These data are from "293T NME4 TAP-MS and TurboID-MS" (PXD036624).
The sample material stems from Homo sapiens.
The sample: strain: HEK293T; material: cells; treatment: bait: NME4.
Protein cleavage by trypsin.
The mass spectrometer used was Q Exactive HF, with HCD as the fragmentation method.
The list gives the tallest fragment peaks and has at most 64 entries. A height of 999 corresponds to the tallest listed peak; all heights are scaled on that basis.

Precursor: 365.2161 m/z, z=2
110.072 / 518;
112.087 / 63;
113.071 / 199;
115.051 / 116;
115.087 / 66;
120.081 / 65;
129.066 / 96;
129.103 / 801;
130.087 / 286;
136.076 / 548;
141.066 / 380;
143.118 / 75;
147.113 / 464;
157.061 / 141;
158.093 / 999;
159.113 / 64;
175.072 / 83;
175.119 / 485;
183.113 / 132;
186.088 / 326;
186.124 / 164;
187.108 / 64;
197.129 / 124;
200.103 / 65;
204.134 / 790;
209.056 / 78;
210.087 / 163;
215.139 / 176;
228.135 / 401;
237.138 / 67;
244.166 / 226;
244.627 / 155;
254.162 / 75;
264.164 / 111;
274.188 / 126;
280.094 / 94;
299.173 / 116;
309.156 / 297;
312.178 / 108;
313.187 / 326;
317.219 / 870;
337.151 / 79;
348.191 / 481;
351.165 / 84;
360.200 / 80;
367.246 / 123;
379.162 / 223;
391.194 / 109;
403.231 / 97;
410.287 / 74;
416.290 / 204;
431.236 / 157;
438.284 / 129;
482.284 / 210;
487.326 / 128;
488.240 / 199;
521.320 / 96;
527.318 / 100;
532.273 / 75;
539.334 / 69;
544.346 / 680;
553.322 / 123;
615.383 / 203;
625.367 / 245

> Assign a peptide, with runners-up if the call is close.
NAGAVIGK - 0.99

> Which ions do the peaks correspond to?
129.103 -> y1-H2O; 130.087 -> y1-NH3; 147.113 -> y1; 158.093 -> a2; 186.088 -> b2; 186.124 -> y2-H2O; 187.108 -> y2-NH3; 200.103 -> AGA internal; 204.134 -> y2; 228.135 -> GAV internal; 244.166 -> y5++; 264.164 -> y6-NH3++; 299.173 -> AGAV internal; 317.219 -> y3; 416.290 -> y4; 487.326 -> y5; 527.318 -> y6-NH3; 544.346 -> y6; 615.383 -> y7
Probably mixed in: RPIATAGLHR, 3+, precursor 364.55. Ions: 175.119 -> y1; 254.162 -> b2; 312.178 -> y2; 367.246 -> b3; 438.284 -> b4; 482.284 -> y4; 539.334 -> b5; 553.322 -> y5